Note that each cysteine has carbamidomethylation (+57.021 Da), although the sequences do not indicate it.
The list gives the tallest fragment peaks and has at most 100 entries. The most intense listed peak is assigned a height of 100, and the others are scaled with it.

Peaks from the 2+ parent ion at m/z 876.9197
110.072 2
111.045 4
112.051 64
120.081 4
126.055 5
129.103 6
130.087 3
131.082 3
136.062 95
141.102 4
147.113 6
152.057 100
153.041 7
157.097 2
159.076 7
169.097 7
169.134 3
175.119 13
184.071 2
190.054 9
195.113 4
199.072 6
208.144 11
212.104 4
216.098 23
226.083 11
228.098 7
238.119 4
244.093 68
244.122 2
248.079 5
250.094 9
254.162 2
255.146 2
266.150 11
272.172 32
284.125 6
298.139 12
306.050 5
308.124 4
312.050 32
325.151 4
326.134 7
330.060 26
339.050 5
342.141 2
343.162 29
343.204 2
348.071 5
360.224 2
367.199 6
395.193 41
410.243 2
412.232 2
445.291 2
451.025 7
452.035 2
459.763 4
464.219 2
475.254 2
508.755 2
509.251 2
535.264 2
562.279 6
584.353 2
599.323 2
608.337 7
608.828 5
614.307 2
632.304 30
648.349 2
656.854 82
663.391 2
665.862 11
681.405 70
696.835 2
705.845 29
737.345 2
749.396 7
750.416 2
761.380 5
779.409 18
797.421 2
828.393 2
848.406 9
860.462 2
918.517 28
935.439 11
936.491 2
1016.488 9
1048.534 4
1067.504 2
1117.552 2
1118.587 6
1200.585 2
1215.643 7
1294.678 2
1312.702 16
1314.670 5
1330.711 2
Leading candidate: NEVPPAEPAS(ph)PPSKPR (firm)
Calculated mass: 1751.8244 Da
Precursor error: +0.3 ppm
Explained intensity: 47%
Protein match: Protein stu-1 (stu-1, Q7S9L2)
Protein positions: 655-670
Residues whose order the peaks leave open: N1-E2, P4-E7, P8-A9, P12-K14
Fragment annotation: y13-H3PO4++ = 656.854 | y6 = 681.405 | b2 = 244.093 | int(PPAE) = 395.193 | y2 = 272.172 | b3 = 343.162 | y13++ = 705.845 | y9-H3PO4 = 918.517 | a2 = 216.098 | y13-H3PO4 = 1312.702 | y1 = 175.119 | int(PAE) = 298.139 | b2-H2O = 226.083 | int(PPA) = 266.150 | y9 = 1016.488 | y7 = 848.406 | y12-H3PO4 = 1215.643 | b3-NH3 = 326.134 | int(PA) = 169.097 | y11-H3PO4 = 1118.587 | int(PP) = 195.113 | y9-H3PO4++ = 459.763 | b3-H2O = 325.151 | int(PA-CO) = 141.102 | b7 = 737.345 | y6-H2O = 663.391 | int(PPSK) = 410.243 | y2-H2O = 254.162 | y13-H2O++ = 696.835 | y5 = 584.353 | y2-NH3 = 255.146 | y9++ = 508.755

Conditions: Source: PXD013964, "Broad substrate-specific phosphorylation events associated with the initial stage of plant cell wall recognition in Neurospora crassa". The specimen is from Neurospora crassa. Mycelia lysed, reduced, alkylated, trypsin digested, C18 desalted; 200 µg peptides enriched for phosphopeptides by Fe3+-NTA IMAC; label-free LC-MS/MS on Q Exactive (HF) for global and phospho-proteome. The sample: strain: FGSC 2489; genotype: wild type; medium: Vogel's salts, pre-grown on 2% sucrose; treatment: cellobiose; dose: 0.5%; time: 2 minute; extract: IMAC phosphopeptide enrichment. The protein sample was treated with trypsin for digestion.